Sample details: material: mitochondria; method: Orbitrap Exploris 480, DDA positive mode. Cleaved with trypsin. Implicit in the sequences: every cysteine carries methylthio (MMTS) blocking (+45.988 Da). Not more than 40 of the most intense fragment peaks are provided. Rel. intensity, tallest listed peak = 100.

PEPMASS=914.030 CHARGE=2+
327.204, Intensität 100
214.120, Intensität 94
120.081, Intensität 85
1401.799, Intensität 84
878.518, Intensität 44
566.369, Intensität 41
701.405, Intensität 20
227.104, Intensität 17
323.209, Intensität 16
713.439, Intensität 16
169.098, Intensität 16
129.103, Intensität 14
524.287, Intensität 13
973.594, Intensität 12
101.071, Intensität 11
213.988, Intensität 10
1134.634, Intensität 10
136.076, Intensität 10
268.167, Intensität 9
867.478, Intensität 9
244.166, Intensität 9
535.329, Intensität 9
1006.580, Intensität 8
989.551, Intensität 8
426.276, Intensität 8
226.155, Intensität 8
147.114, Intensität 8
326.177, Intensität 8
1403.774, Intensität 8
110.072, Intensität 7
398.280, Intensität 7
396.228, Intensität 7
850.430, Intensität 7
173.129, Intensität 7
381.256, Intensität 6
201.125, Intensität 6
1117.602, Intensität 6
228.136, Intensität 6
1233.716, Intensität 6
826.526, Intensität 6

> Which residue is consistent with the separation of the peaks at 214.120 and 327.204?
The interval measures 113.084 and matches leucine or isoleucine (L/I), residue mass 113.084.

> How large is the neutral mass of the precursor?
Take the m/z, subtract 1.00728, multiply what remains by 2, and you get 1826.045 Da.

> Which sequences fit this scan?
{"VNLVPAVQQPFVGLAFK": "99%"}

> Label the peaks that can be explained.
101.071	immonium Q
120.081	immonium F
129.103	y(1)-H2O
147.114	y(1)
169.098	internal PA
214.120	b(2)
228.136	internal NL
268.167	internal VPA
327.204	b(3)
396.228	internal PAVQ
398.280	a(4)
426.276	b(4)
524.287	internal PAVQQ
535.329	y(5)
701.405	y(13)^2
878.518	y(8)
989.551	y(9)-NH3
1006.580	y(9)
1117.602	y(10)-NH3
1134.634	y(10)
1233.716	y(11)
1401.799	y(13)

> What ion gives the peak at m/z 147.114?
That peak, m/z 147.114, is y(1): the last residue (K), charge 1+.

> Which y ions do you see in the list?
y1, y5, y8, y9, y10, y11 and y13.

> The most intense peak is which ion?
Peak at m/z 327.204, assigned b(3): the first 3 residues (VNL), charge 1+.